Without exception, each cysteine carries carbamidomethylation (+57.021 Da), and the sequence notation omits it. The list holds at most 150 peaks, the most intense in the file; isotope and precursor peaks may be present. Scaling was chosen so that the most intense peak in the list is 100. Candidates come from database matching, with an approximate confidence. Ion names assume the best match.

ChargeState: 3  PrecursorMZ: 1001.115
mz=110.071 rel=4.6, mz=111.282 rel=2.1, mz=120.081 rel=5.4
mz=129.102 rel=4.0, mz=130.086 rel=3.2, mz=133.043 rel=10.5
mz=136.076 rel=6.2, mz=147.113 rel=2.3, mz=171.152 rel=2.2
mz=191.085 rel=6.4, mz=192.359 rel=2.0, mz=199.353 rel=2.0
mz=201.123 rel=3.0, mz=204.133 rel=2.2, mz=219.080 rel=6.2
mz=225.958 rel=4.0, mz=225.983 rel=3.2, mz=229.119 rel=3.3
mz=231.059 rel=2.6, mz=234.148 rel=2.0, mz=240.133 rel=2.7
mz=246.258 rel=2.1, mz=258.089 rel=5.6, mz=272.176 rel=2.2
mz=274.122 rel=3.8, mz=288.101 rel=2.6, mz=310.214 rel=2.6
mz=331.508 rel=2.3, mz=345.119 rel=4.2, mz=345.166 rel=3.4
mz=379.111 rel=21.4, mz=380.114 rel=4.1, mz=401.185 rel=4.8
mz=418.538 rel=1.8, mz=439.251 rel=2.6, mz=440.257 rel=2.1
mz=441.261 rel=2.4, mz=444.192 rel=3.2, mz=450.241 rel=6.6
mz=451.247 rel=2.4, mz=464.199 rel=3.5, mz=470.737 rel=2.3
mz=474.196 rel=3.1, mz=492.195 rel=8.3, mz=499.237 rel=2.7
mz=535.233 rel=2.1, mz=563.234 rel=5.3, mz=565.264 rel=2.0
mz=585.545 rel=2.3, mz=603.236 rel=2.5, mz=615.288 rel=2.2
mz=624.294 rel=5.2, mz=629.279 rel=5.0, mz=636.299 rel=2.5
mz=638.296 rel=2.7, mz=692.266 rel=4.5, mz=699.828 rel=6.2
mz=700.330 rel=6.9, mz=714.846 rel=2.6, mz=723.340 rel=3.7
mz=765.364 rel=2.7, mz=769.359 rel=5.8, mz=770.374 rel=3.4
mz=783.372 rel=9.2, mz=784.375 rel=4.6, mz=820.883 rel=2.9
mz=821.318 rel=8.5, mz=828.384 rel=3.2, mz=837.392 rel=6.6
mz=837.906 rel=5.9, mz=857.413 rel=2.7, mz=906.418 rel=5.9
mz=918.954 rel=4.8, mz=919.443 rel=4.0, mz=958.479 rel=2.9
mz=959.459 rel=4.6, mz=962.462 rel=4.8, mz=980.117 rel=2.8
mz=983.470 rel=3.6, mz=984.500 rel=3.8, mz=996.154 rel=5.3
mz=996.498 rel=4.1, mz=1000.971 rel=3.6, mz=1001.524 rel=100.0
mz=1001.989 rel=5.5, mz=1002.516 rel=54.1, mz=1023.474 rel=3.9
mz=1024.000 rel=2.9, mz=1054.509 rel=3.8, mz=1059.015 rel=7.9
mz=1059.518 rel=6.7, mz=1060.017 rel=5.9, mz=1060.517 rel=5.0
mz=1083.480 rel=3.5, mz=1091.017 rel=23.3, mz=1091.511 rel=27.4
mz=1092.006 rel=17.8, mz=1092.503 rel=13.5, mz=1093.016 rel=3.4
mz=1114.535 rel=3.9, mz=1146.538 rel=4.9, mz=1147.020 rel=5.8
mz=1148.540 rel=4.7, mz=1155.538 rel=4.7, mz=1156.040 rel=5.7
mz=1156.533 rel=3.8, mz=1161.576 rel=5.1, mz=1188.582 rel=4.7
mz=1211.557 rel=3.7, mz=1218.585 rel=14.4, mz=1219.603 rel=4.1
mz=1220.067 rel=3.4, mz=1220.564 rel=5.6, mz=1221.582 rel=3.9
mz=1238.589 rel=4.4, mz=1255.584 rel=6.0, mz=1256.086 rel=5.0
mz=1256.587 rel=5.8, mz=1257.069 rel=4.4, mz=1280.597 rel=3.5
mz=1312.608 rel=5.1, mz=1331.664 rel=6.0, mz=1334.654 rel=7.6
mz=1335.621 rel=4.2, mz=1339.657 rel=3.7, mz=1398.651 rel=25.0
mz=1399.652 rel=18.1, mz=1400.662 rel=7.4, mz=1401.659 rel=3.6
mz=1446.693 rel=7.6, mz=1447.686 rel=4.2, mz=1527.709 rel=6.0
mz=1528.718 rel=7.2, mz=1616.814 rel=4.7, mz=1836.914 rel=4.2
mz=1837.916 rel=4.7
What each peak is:
  110.07 Imm-H
  120.08 Imm-F
  129.10 y1-H2O
  130.09 y1-NH3
  133.04 Imm-C(cam)
  147.11 y1
  191.09 a2
  219.08 b2
  310.21 int(PVL)
  379.11 b3
  380.11 b3 isotope
  444.19 int(CSPV)
  450.24 y4
  451.25 y4 isotope
  464.20 a4
  492.20 b4
  499.24 b5-CH4SO
  563.23 b5
  565.26 y5
  692.27 b6
  699.83 y12++
  700.33 y12++ isotope
  769.36 y7
  820.88 y14++
  821.32 b7
  906.42 y8
  918.95 y16++
  962.46 y17++
  1059.02 y19-CH4SO++
  1059.52 y19-CH4SO++ isotope
  1060.02 y19-CH4SO++ 2nd isotope
  1060.52 y19-CH4SO++ 3rd isotope
  1091.02 y19++
  1091.51 y19++ isotope
  1092.01 y19++ 2nd isotope
  1092.50 y19++ 3rd isotope
  1146.54 y20-H2O++
  1147.02 y20-NH3++
  1155.54 y20++
  1156.04 y20++ isotope
  1156.53 y20++ 2nd isotope
  1211.56 y21-NH3++
  1220.07 y21++
  1220.56 y21++ isotope
  1255.58 y22++
  1256.09 y22++ isotope
  1256.59 y22++ 2nd isotope
  1334.65 y12-CH4SO
  1398.65 y12
  1399.65 y12 isotope
  1400.66 y12 2nd isotope
  1401.66 y12 3rd isotope
  1527.71 y13
  1528.72 y13 isotope
  1836.91 y16
  1837.92 y16 isotope
Rank 1: M(+15.99)ACLAEEPCSPVLEPFTFHGFDGVM(+15.99)K
Match probability: 0.99
Mods: oxidation on M1 and oxidation on M25
Elemental formula: C132H197N31O41S4
Monoisotopic mass: 3000.3166 Da
Share of listed intensity explained: 47%
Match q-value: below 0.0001
Observed mass: 3000.323 Da

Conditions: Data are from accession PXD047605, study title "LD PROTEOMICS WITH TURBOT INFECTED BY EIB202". Origin (species): Scophthalmus maximus. Sample details: material: liver lipid droplets; time: 48 hours post-injection; treatment: PBS injection (control). Protease for the digest: trypsin. Which instrument and fragmentation? Q Exactive HF and HCD.